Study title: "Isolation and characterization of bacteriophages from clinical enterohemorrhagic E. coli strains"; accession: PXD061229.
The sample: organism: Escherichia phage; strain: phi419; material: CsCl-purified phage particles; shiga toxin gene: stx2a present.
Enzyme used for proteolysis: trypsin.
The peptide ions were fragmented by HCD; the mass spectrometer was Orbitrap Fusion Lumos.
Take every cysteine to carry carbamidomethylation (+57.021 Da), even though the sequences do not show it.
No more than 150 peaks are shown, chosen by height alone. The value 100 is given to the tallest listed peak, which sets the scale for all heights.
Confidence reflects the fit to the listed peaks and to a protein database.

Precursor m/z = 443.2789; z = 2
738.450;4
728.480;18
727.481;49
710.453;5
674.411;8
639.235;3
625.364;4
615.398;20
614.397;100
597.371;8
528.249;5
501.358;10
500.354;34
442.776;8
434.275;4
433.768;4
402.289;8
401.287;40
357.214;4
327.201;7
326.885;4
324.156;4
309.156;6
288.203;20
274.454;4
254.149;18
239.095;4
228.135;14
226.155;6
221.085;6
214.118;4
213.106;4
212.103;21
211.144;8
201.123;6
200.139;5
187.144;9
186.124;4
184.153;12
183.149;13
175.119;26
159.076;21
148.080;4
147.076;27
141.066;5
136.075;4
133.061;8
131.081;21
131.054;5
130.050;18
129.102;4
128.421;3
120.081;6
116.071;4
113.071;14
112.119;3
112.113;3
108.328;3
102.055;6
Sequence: GTLNVLLR
Match confidence: 0.99
Mods: none | Backbone bonds with an ion: 6 of 7 | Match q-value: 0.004 | Neutral mass: 884.543 Da | Order taken from the database: G1-T2
Peaks accounted for:
m/z 614.397: y5
m/z 727.481: y6
m/z 401.287: y3
m/z 500.354: y4
m/z 175.119: y1
m/z 131.081: a2
m/z 159.076: b2
m/z 615.398: y5 iso1
m/z 288.203: y2
m/z 728.480: y6 iso1
m/z 254.149: b3-H2O
m/z 228.135: int(LN)
m/z 501.358: y4 iso1
m/z 402.289: y3 iso1
m/z 597.371: y5-NH3
m/z 327.201: int(LNV)
m/z 710.453: y6-NH3
m/z 141.066: b2-H2O
m/z 200.139: int(LN-CO)
m/z 186.124: int(NV-CO)
m/z 434.275: parent-H2O++
m/z 214.118: int(NV)